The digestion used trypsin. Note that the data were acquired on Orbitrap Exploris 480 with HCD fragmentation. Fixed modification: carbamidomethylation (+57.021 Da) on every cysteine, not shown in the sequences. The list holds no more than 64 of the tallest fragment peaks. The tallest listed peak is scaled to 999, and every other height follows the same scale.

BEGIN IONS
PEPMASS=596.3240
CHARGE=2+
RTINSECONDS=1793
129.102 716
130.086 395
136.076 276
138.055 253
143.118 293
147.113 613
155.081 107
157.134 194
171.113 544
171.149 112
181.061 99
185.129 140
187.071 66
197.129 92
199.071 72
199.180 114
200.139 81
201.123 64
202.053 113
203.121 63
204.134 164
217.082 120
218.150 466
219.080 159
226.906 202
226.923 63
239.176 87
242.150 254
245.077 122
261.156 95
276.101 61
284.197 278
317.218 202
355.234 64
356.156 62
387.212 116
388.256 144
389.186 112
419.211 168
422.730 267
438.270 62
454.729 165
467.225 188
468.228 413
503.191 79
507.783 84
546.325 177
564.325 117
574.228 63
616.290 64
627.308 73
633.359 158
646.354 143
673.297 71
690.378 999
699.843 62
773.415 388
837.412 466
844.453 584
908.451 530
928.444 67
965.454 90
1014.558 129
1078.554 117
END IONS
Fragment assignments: 147.113 -> y1 +K; 218.150 -> y2 +A; 317.218 -> y3 +V; 388.256 -> y4 +A; 546.325 -> y6 +GT; 633.359 -> y7 +S; 690.378 -> y8 +G; 837.412 -> y9 +M(ox); 419.211 -> y9²⁺; 908.451 -> y10 +A; 454.729 -> y10²⁺; 1078.554 -> y12 +GI; 171.113 -> b2 +IG; 284.197 -> b3 +I; 355.234 -> b4 +A; 129.102 -> y1-H2O; 130.086 -> y1-NH3; 200.139 -> y2-H2O; 201.123 -> y2-NH3; 773.415 -> y9-CH4SO; 387.212 -> y9-CH4SO²⁺; 844.453 -> y10-CH4SO; 422.730 -> y10-CH4SO²⁺; 1014.558 -> y12-CH4SO; 438.270 -> b5-CH4SO; 143.118 -> a2; 564.325 -> precursor-CH4SO²⁺; 157.134 -> int. IA-CO; 185.129 -> int. IA; 219.080 -> int. AM(ox); 242.150 -> int. GIA; 276.101 -> int. AM(ox)G; 389.186 -> int. GIAM(ox)
Assignment: IGIAM(ox)GSGTAVAK [99%]
Calculated mass: 1190.6329 Da | Cleavages seen: 11 of 12 | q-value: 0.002 | Observed mass: 1190.633 Da